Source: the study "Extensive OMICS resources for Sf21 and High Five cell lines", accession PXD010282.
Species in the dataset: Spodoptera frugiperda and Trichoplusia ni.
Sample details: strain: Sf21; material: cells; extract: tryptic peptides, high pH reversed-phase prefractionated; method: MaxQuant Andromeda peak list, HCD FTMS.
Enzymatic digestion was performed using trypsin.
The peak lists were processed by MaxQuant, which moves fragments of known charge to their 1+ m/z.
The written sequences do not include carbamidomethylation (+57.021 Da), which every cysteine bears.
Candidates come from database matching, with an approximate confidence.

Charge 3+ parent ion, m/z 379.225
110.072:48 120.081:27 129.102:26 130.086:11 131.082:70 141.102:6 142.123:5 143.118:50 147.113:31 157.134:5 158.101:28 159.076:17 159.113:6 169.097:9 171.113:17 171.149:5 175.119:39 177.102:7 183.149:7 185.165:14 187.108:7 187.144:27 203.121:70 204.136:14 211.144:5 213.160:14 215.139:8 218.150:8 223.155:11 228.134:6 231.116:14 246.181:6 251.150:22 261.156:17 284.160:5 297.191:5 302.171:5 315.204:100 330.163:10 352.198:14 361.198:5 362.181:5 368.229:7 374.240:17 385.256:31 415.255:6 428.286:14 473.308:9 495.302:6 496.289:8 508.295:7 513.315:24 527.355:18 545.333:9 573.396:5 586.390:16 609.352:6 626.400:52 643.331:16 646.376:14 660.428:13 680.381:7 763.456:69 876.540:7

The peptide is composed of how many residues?
10 residues long.

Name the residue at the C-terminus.
Arginine, R.

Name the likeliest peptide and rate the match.
SATLHLQPIR, 0.99

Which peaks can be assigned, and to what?
y1 at 175.119, y3 at 385.256, y4 at 513.315, y5 at 626.400, y6 at 763.456, y7 at 876.540, b2 at 159.076, y3-NH3 at 368.229, y4-H2O at 495.302, y4-NH3 at 496.289, a2 at 131.082, internal TLH at 352.198, H immonium at 110.072

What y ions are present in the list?
y1, y3, y4, y5, y6 and y7.